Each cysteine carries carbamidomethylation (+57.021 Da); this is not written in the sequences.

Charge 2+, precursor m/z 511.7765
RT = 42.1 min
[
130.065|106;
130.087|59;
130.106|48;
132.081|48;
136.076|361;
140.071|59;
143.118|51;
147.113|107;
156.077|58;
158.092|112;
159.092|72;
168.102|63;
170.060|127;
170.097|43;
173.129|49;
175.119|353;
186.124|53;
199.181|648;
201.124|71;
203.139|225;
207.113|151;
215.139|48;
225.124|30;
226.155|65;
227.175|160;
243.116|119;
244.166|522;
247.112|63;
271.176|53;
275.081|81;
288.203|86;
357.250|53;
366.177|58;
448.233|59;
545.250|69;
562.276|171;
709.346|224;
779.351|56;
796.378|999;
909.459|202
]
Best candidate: ILSFNCLR
Conf.: 0.99
Modifications: only the fixed ones
Theoretical neutral mass: 1021.5379 Da
Matched intensity: 57%
Bonds covered: 7 of 7
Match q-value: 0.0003
Protein: Sushi domain-containing protein (A0A3Q2HSL5)
Species: Equus caballus
Measured neutral mass: 1021.538 Da
Ion assignments:
158.092  y1-NH3
173.129  int LS-CO
175.119  y1
199.181  a2
201.124  int LS
227.175  b2
271.176  y2-NH3
275.081  int NC
288.203  y2
448.233  y3
545.250  y4-NH3
562.276  y4
709.346  y5
779.351  y6-NH3
796.378  y6
909.459  y7

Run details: The sample was prepared from Equus caballus. Peptides were produced with trypsin as the protease. What were the spectra measured on? Q Exactive.